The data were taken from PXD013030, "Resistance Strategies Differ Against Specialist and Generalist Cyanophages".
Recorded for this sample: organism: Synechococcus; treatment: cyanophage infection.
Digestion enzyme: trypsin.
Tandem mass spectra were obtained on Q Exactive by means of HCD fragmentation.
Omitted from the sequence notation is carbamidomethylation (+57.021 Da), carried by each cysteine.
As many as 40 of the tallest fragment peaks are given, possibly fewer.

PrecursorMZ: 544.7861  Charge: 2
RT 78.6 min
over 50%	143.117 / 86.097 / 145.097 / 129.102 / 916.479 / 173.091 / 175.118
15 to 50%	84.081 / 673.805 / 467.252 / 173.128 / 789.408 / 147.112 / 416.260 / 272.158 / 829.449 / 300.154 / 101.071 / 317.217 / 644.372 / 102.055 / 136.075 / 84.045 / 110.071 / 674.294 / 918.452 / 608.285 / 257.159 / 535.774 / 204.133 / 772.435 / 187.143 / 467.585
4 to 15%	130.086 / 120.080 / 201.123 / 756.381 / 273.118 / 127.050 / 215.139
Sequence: TASGGAVEGIAR [99%]
Molecular formula: C44H77N15O17
Calculated mass: 1087.5622 Da
Precursor mass error: -4.2 ppm
Intensity explained: 42%
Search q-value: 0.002
Observed mass: 1087.558 Da
Termini: one end was not made by the enzyme
Stretches of unproven order: T1-A2, G5-A6, V7-E8, G9-A11
Annotated peaks: 84.05 (E-H2O immonium), 86.10 (L/I immonium), 102.06 (E immonium), 145.10 (a2), 173.09 (b2), 175.12 (y1), 273.12 (int ASGG), 300.15 (int AVE), 416.26 (y4), 644.37 (y6), 772.44 (y8), 829.45 (y9), 916.48 (y10)